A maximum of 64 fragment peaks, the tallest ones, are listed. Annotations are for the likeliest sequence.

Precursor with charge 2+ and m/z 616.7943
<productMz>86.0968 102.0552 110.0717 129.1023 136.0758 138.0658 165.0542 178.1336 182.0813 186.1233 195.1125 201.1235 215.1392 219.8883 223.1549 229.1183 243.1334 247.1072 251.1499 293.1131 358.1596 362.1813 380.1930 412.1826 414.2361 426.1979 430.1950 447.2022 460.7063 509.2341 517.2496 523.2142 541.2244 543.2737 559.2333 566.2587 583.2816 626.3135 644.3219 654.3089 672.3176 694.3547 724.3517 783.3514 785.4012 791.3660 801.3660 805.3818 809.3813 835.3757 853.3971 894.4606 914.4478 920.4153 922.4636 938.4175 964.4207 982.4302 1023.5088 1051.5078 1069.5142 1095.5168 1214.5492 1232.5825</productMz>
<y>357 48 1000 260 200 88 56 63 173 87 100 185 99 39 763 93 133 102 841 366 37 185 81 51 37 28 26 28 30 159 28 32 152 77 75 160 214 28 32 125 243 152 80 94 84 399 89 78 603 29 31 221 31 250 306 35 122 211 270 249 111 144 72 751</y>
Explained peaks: 182.08 [y_1]; 724.35 [y_6]; 853.40 [y_7]; 982.43 [y_8]; 1095.52 [y_9]; 251.15 [b_2]; 380.19 [b_3]; 509.23 [b_4]; 566.26 [b_5]; 694.35 [b_6]; 809.38 [b_7]; 922.46 [b_8]; 1051.51 [b_9]; 293.11 [y_2-H2O]; 835.38 [y_7-H2O]; 964.42 [y_8-H2O]; 362.18 [b_3-H2O]; 791.37 [b_7-H2O]; 517.25 [b_9-H2O^2]; 223.15 [a_2]; 1023.51 [a_9]; 1232.58 [p]; 186.12 [int(GK)]; 201.12 [int(DL-CO)]; 215.14 [int(LE-CO)]; 229.12 [int(DL)]; 243.13 [int(LE)]; 358.16 [int(DLE)]; 414.24 [int(GKDL)]; 430.20 [int(EGKD)]; 86.10 [immonium L/I]; 102.06 [immonium E]; 110.07 [immonium H]; 136.08 [immonium Y]
Call: HLEEGKDLEY
Posterior probability: 0.99
Mods: none | Calculated mass: 1231.5721 Da | Matched intensity: 74% | Cleavages seen: 9 of 9 | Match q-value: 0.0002 | Protein match: Unconventional myosin-Va (MYO5A, Q9Y4I1) | Position in protein: 41-50 | Organism: Homo sapiens

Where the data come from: The sample under study is from Homo sapiens. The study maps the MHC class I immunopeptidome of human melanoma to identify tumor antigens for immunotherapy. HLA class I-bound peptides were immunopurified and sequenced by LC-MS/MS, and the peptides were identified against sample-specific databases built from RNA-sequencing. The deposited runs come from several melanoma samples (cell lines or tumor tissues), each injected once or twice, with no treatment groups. Conditions of this sample: extract: MHC class I immunoprecipitated peptides. Prep note: protease digestion skipped. MS used: orbitrap.